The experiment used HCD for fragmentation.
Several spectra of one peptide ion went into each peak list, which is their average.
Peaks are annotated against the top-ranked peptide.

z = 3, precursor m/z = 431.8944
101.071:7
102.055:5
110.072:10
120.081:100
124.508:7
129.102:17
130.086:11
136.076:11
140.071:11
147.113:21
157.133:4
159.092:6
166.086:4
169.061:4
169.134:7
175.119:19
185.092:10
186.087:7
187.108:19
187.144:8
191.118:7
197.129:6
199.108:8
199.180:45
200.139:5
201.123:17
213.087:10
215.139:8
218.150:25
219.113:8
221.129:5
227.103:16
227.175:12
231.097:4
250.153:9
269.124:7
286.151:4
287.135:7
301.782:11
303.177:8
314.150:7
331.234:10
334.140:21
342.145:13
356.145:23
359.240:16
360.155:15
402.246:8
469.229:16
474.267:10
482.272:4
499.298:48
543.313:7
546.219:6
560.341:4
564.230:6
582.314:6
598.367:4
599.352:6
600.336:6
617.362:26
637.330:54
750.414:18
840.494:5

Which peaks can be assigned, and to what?
y1 +K 147.113, y2 +A 218.150, y3 +L 331.234, y5 +QT 560.341, y6 +G 617.362, b2 +ET 231.097, b5 +FAD 564.230, y1-H2O 129.102, y1-NH3 130.086, y2-H2O 200.139, y2-NH3 201.123, y5-NH3 543.313, y6-H2O 599.352, y6-NH3 600.336, b2-H2O 213.087, b3-H2O 360.155, b5-H2O 546.219, a1 102.055, internal GQT-H2O 269.124, internal GQT 287.135, internal FAD 334.140, Imm-Q 101.071, Imm-F 120.081

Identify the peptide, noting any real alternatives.
#1 ETFADIGQTLAK, secure